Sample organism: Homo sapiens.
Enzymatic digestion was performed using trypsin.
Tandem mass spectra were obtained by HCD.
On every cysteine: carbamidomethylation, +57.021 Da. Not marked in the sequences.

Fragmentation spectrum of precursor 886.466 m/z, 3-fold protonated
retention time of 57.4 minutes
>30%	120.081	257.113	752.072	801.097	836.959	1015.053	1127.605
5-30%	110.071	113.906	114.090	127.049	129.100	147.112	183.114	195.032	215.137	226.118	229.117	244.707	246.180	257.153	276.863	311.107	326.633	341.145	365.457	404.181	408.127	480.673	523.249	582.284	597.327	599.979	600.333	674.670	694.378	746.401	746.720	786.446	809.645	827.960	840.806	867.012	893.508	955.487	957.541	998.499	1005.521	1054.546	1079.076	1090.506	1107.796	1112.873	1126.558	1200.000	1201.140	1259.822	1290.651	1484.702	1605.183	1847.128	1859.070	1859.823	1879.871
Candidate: (+42.01)-VDFPQDQLTALTGRIQEAGTEVVK (fairly high, 90%)
Modifications: acetylation on the N-terminus | Chemical formula: C116H189N31O40 | Monoisotopic mass: 2656.3708 Da | Explained intensity: 67% | Cleavages seen: 11 of 23 | Taxon: Homo sapiens | Order not fixed by the main ion series: V1-D2, A10-L11, T12-V22
What each peak is: a_1 at 114.09, immonium F at 120.08, y_1 at 147.11, internal LT at 215.14, internal PQ at 226.12, a_2 at 229.12, y_2 at 246.18, b_2 at 257.11, internal PQD at 341.15, b_3 at 404.18, internal PQDQL at 582.28, y_13^2 at 694.38, y_21^3 at 752.07, y_15^2 at 786.45, y_22^3 at 801.10, y_16-18^2 at 827.96, y_16^2 at 836.96, y_17^2 at 893.51, y_18^2 at 957.54, y_19^2 at 1015.05, y_20^2 at 1079.08, y_21^2 at 1127.61, y_22^2 at 1201.14